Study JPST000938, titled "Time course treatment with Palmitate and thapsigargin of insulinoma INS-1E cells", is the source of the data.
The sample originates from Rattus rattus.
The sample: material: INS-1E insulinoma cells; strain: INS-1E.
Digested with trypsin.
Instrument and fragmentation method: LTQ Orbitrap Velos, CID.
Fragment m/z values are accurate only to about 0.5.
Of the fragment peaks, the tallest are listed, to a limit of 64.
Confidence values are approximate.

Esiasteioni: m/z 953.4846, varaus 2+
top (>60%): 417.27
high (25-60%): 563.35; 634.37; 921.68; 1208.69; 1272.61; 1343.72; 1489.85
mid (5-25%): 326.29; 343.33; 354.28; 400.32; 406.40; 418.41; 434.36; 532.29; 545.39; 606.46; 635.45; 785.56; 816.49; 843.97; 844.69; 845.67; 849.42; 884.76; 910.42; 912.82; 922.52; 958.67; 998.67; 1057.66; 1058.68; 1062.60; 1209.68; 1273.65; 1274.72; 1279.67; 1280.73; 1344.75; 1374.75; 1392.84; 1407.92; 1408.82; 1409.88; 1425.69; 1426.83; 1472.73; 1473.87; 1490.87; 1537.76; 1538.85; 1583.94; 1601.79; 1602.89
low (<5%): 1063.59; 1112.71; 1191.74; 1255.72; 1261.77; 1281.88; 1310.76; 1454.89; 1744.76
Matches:
* [iTRAQ8plex]-EEAPINVGM[Oxidation]LN[Deamidated]GGQR (prob. 0.99)
Modified residues: an iTRAQ 8-plex tag on the N-terminus, oxidation on M9 and deamidation on N11 | Molecular formula: C72[13C]7H132N23[15N]O28S | Calculated mass: 1904.9569 Da | Error: -1.2 ppm | Cleavages seen: 9 of 14 | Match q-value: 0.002 | Observed mass: 1904.955 Da | Stretches of unproven order: P4-I5, G8-M9, G12-R15
Identified fragments: 343.33 = y3-NH3; 400.32 = y4-NH3; 406.40 = a1; 417.27 = y4; 418.41 = y4 isotope; 434.36 = b1; 532.29 = y5; 545.39 = b2-H2O; 563.35 = b2; 606.46 = a3; 634.37 = b3; 635.45 = b3 isotope; 816.49 = a5; 844.69 = b5; 845.67 = b5 isotope; 849.42 = y8; 958.67 = b6; 1057.66 = b7; 1058.68 = b7 isotope; 1062.60 = y10; 1063.59 = y10 isotope; 1255.72 = y12-NH3; 1261.77 = b9; 1272.61 = y12; 1273.65 = y12 isotope; 1343.72 = y13; 1344.75 = y13 isotope; 1374.75 = b10; 1454.89 = y14-H2O; 1472.73 = y14; 1473.87 = y14 isotope; 1489.85 = b11; 1490.87 = b11 isotope